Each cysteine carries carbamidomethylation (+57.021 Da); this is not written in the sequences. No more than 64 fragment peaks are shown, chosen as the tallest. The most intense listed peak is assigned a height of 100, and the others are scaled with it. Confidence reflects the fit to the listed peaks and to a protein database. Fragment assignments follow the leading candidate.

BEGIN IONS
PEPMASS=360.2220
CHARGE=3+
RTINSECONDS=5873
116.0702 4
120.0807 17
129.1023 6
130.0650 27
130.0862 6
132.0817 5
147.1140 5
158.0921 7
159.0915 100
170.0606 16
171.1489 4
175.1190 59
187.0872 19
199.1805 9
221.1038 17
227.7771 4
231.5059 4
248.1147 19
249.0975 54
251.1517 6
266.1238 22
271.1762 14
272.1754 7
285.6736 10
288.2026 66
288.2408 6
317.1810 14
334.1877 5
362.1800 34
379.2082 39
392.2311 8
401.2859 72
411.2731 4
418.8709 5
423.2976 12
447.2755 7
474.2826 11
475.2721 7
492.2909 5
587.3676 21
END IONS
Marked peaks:
175.1190: y1 +R
288.2026: y2 +L
401.2859: y3 +L
587.3676: y4 +W
266.1238: b2 +QH
379.2082: b3 +L
492.2909: b4 +L
158.0921: y1-NH3
271.1762: y2-NH3
285.6736: y4-NH3^2
248.1147: b2-H2O
249.0975: b2-NH3
362.1800: b3-NH3
474.2826: b4-H2O
251.1517: internal HL
159.0915: immonium W
Match: QHLLWLLR
Match confidence: confident, 99%
Mods: none | Theoretical neutral mass: 1077.6447 Da | Mass error: -0.5 ppm | Intensity explained: 71% | Bonds covered: 6 of 7 | From protein: Chromosome partition protein Smc (smc, Q1LNG7) | Location: 229-236 | Species: Cupriavidus metallidurans | Observed mass: 1077.644 Da

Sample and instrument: The origin of the sample is Cupriavidus metallidurans CH34. Recorded for this sample: medium: Tris-buffered mineral salt medium with sodium gluconate. Protease used: trypsin. The instrument was Orbitrap Exploris 480, and the fragmentation method was HCD.